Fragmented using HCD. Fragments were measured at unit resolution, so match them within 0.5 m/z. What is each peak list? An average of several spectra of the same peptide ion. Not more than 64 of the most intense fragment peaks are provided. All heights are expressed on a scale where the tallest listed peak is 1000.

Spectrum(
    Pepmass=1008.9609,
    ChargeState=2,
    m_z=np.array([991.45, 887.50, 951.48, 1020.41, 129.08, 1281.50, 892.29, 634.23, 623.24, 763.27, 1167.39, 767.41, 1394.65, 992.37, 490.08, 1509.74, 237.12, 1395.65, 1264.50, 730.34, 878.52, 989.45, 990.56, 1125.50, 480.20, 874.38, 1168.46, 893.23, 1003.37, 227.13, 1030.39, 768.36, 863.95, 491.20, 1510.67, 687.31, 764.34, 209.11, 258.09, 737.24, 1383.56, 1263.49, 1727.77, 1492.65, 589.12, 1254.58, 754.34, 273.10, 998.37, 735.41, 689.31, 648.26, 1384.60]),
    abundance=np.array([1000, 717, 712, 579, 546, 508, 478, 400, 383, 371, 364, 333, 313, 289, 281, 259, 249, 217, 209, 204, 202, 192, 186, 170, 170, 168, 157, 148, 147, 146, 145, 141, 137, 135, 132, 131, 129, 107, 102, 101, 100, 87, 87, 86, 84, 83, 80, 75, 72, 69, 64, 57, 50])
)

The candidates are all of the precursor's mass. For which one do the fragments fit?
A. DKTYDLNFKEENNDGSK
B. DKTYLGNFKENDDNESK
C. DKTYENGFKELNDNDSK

A fits best. The number of matched b and y ions is 15 for A, 4 for B and 5 for C.

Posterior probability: 99%
Fragment matches:
* 634.23 = y6
* 763.27 = y7
* 892.29 = y8
* 1020.41 = y9
* 1167.39 = y10
* 1281.50 = y11
* 1394.65 = y12
* 1509.74 = y13
* 887.50 = y15++
* 951.48 = y16++
* 623.24 = b5
* 1125.50 = b9
* 1254.58 = b10
* 1383.56 = b11
* 863.95 = b14++
* 129.08 = y1-H2O
* 273.10 = y3-H2O
* 874.38 = y8-H2O
* 1003.37 = y9-NH3
* 1263.49 = y11-H2O
* 1264.50 = y11-NH3
* 1492.65 = y13-NH3
* 878.52 = y15-H2O++
* 227.13 = b2-NH3
* 480.20 = a4
* 764.34 = y7 M+1
* 893.23 = y8 M+1
* 1168.46 = y10 M+1
* 1384.60 = b11 M+1
* 1395.65 = y12 M+1
* 1510.67 = y13 M+1